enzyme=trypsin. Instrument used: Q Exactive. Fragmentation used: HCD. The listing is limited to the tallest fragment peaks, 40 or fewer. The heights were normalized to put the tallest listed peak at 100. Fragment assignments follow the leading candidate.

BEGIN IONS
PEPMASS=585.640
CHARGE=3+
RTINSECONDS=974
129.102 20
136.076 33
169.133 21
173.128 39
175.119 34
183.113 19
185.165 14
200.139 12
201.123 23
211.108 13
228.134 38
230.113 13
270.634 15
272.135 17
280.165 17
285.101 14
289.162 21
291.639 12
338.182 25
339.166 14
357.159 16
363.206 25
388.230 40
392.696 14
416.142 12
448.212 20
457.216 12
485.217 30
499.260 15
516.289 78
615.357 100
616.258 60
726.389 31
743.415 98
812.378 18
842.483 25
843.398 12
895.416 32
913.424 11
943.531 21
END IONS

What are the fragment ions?
y5 615.357, y6 743.415, y4 516.289, b5 616.258, y3 388.230, a2 173.128, internal VQ 228.134, y1 175.119, b8-H2O 895.416, y6-NH3 726.389, b4 485.217, b3 338.182, y7 842.483, b2 201.123, y8 943.531, y2 289.162, b8-H2O^2 448.212, b2-H2O 183.113, b7 812.378, y2-NH3 272.135, b6^2 357.159, y4-NH3 499.260, internal HM(+15.99) 285.101, internal HM(+15.99)M 416.142, internal VQ-CO 200.139, b8^2 457.216, b8 913.424

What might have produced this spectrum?
TVHM(+15.99)MPVTVQVQVNR
Conf.: 0.90
Close rivals: TVHMM(+15.99)PVTVQVQVNR, 0.05

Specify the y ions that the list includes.
y1, y2, y3, y4, y5, y6, y7 and y8.